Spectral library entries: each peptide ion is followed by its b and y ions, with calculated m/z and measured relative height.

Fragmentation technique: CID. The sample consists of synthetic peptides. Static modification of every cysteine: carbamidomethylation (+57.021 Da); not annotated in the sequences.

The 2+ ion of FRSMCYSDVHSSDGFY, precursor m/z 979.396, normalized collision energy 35
(304.1768 1) "b_2"
(329.1496 1) "y_2"
(386.1711 2) "y_3"
(391.2088 1) "b_3"
(456.1983 1) "y_8^2+"
(501.1980 1) "y_4"
(513.7118 1) "y_9^2+"
(522.2493 6) "b_4"
(524.2048 2) "b_8^2+"
(573.7390 1) "b_9^2+"
(588.2300 6) "y_5"
(642.2684 18) "b_10^2+"
(675.2620 12) "y_6"
(682.2800 7) "b_5"
(685.7844 8) "b_11^2+"
(729.3005 6) "b_12^2+"
(786.8139 84) "b_13^2+"
(812.3210 46) "y_7"
(815.3246 61) "b_14^2+"
(827.8110 4) "y_14^2+"
(845.3433 18) "b_6"
(888.8589 100) "b_15^2+"
(905.8616 10) "y_15^2+"
(911.3893 45) "y_8"
(932.3753 8) "b_7"
(1026.4163 4) "y_9"
(1047.4022 91) "b_8"
(1113.4484 8) "y_10"
(1146.4707 64) "b_9"
(1276.5117 5) "y_11"
(1283.5295 58) "b_10"
(1370.5616 13) "b_11"
(1436.5424 3) "y_12"
(1457.5936 3) "b_12"
(1567.5828 1) "y_13"
(1629.6421 1) "b_14"
(1654.6149 4) "y_14"
(1810.7159 1) "y_15"

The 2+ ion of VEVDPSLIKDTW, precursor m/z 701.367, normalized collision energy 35
(205.0972 15) "y_1"
(229.1183 24) "b_2"
(306.1448 15) "y_2"
(328.1867 7) "b_3"
(388.2211 4) "y_6^2+"
(421.1718 9) "y_3"
(443.2137 46) "b_4"
(480.2635 26) "y_8^2+"
(491.2844 6) "b_9^2+"
(537.7769 8) "y_9^2+"
(540.2664 18) "b_5"
(549.2667 53) "y_4"
(587.3112 42) "y_10^2+"
(599.3217 77) "b_11^2+"
(627.2985 45) "b_6"
(651.8325 27) "y_11^2+"
(662.3508 47) "y_5"
(740.3825 19) "b_7"
(775.4349 31) "y_6"
(853.4666 46) "b_8"
(862.4669 23) "y_7"
(959.5197 100) "y_8"
(981.5615 24) "b_9"
(1074.5466 30) "y_9"
(1096.5885 13) "b_10"
(1173.6150 31) "y_10"
(1197.6361 49) "b_11"
(1302.6576 1) "y_11"

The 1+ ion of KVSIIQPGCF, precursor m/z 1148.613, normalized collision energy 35
(326.1169 1) "y_2"
(383.1384 2) "y_3"
(428.2867 3) "b_4"
(480.1911 42) "y_4"
(541.3708 9) "b_5"
(608.2497 17) "y_5"
(669.4294 100) "b_6"
(721.3338 4) "y_6"
(766.4822 5) "b_7"
(823.5036 7) "b_8"
(834.4178 1) "y_7"
(921.4499 3) "y_8"
(983.5342 38) "b_9"
(1020.5182 2) "y_9"